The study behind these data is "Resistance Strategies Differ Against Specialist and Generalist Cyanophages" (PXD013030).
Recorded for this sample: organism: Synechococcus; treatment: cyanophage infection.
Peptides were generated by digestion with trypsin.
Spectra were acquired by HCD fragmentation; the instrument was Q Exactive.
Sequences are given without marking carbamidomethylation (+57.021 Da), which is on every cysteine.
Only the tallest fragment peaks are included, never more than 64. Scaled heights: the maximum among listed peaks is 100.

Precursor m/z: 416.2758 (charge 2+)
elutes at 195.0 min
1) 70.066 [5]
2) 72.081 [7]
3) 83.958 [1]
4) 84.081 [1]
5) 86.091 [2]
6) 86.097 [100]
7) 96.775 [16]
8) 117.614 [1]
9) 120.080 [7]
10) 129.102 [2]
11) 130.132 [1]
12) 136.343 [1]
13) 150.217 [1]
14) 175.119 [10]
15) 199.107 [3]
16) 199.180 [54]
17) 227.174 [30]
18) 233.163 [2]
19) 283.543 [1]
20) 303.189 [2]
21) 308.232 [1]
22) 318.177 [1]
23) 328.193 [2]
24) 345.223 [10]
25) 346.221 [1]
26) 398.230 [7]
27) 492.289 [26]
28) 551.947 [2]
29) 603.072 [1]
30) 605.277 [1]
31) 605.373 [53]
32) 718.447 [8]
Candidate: IILFLGR
Assignment confidence: uncertain, 50%
Alternative assignments: ILLFLGR (uncertain, 50%)
Precursor neutral mass: 830.537 Da
Ion assignments (top candidate):
mz,ion
86.10,Imm-L/I
120.08,Imm-F
175.12,y1
199.18,a2
227.17,b2
303.19,y5 2+
318.18,internal FLG
328.19,y3-NH3
345.22,y3
492.29,y4
605.37,y5